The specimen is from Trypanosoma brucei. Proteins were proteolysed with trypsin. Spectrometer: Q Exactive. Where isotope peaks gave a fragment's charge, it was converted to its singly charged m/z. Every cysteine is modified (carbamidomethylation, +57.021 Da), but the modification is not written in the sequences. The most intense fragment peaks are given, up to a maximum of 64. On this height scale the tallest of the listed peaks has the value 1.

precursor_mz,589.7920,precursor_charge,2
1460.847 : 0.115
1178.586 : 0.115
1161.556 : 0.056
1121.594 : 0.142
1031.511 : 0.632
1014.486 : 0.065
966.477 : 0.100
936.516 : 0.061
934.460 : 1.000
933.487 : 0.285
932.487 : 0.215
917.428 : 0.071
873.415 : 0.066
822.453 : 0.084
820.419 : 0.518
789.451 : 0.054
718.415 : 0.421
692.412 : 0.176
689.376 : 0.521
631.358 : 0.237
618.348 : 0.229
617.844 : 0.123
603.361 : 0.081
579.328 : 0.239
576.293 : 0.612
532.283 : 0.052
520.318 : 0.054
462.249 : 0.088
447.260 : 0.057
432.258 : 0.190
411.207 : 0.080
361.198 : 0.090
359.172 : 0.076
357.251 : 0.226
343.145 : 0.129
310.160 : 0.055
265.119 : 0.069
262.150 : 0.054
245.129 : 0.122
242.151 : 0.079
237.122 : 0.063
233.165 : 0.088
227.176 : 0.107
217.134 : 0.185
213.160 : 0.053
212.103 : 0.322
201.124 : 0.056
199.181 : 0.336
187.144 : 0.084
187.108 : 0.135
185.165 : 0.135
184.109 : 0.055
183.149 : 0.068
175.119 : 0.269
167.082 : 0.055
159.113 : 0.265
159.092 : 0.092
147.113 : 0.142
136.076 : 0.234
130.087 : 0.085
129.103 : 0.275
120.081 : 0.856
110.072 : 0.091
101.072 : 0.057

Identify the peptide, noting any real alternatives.
FPNMINTWR
Confidence: 99%

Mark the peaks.
- y1, 175.119
- y2, 361.198
- y3, 462.249
- y4, 576.293
- y5, 689.376
- y6, 820.419
- y7, 934.460
- y8, 1031.511
- b2, 245.129
- b3, 359.172
- y7-NH3, 917.428
- y8-NH3, 1014.486
- a2, 217.134
- p, 1178.586
- int PN-CO, 184.109
- int PN, 212.103
- int PNM, 343.145
- immonium F, 120.081
- immonium W, 159.092